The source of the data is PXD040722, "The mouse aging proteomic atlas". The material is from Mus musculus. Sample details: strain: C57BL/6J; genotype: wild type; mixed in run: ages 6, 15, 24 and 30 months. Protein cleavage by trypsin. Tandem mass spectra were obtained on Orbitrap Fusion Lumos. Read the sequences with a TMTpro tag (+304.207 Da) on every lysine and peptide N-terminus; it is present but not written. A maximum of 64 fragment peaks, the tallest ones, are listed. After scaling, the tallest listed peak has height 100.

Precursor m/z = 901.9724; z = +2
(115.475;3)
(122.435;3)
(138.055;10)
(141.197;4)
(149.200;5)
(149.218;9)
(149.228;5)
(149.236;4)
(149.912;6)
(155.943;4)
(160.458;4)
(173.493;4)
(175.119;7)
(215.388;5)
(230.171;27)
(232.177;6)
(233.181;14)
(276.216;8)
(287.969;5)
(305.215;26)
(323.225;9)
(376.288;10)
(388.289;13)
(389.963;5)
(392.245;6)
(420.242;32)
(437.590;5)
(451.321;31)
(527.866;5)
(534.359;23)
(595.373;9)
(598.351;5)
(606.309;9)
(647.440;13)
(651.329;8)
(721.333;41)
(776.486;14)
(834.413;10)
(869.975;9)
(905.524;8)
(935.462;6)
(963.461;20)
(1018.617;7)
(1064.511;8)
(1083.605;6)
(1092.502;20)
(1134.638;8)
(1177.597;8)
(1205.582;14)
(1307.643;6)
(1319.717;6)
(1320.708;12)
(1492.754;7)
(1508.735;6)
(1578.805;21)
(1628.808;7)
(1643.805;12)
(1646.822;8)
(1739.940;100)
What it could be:
1) DGEDLEELM[Oxidation]K (very high)
Mods: oxidation on M9
Chemical formula: C64[13C]14H129N13[15N]4O28S
Monoisotopic mass: 1801.9265 Da
Precursor error: +2.1 ppm
Explained intensity: 44%
Bonds covered: 8 of 9
Source protein: Plastin-1 (Pls1, Q3V0K9)
Position in protein: 256-265
Species: Mus musculus
Precursor neutral mass: 1801.930 Da
Residues the ladder does not order: G2-E3
Annotated peaks:
m/z 305.22: cleaved tag
m/z 392.25: a1
m/z 420.24: b1
m/z 451.32: y1
m/z 534.36: y2-CH4SO
m/z 598.35: y2
m/z 606.31: b3
m/z 647.44: y3-CH4SO
m/z 721.33: b4
m/z 776.49: y4-CH4SO
m/z 834.41: b5
m/z 869.98: prec-CH4SO^2
m/z 905.52: y5-CH4SO
m/z 935.46: a6
m/z 963.46: b6
m/z 1018.62: y6-CH4SO
m/z 1064.51: a7
m/z 1092.50: b7
m/z 1177.60: a8
m/z 1205.58: b8